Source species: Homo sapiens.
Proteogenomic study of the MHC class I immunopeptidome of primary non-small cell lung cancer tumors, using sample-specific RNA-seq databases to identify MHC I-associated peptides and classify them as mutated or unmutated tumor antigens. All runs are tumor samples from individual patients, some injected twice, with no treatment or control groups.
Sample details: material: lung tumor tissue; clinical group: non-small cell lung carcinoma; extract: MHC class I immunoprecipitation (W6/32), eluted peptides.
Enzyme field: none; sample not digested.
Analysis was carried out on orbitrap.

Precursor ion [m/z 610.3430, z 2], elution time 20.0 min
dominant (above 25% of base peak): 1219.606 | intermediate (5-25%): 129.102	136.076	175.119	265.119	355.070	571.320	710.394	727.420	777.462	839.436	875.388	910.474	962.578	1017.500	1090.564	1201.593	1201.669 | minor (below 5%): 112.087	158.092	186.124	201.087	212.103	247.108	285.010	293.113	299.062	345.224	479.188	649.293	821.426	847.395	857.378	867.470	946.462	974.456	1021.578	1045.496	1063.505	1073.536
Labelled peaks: 112.09 (immonium R-NH3); 136.08 (immonium Y); 777.46 (y6); 962.58 (y8); 1021.58 (b9-NH3)
Candidate sequences: {"QEGKPKRTLY": "60%", "none of these": "40%"}
Looks chimeric with: EYAERPEVAR, 2+, precursor 610.31. Ions: 175.12 (y1); 293.11 (b2); 345.22 (y3); 571.32 (y5); 649.29 (b5); 727.42 (y6); 875.39 (b7); 974.46 (b8); 1045.50 (b9); 1090.56 (y9)